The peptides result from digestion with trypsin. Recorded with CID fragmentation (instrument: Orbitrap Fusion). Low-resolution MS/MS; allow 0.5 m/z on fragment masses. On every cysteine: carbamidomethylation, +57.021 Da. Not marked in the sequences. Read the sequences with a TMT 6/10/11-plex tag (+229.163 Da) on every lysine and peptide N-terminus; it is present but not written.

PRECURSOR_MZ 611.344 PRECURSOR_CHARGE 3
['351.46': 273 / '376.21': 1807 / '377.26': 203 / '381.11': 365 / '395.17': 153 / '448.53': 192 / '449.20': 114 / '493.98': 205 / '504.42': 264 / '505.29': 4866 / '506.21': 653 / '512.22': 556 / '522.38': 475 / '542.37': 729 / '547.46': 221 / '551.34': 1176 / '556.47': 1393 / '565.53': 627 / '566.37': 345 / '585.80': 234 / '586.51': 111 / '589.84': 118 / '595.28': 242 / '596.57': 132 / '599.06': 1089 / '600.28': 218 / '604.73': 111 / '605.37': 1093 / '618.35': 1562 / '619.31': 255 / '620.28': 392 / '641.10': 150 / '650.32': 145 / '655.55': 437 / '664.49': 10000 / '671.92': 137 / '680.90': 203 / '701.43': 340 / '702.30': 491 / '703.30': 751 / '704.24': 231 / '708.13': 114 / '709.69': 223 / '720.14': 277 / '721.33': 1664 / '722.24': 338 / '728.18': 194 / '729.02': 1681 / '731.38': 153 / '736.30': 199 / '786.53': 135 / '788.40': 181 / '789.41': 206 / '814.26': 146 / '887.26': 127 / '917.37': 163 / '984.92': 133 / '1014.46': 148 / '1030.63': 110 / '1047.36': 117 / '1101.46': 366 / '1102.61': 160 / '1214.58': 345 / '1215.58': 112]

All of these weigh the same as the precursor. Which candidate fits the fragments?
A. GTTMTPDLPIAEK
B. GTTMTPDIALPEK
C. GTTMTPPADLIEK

GTTMTPPADLIEK, choice C.

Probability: 0.99
Annotated peaks:
376.21 y1
377.26 y1 iso1
505.29 y2
506.21 y2 iso1
542.37 b9-H2O²⁺
551.34 b9²⁺
556.47 y8²⁺
599.06 b10-H2O²⁺
605.37 parent-H2O³⁺
618.35 y3
619.31 y3 iso1
620.28 b4
664.49 b11²⁺
703.30 b5-H2O
704.24 b5-H2O iso1
721.33 b5
722.24 b5 iso1
729.02 b12²⁺
1101.46 b9
1102.61 b9 iso1
1214.58 b10
1215.58 b10 iso1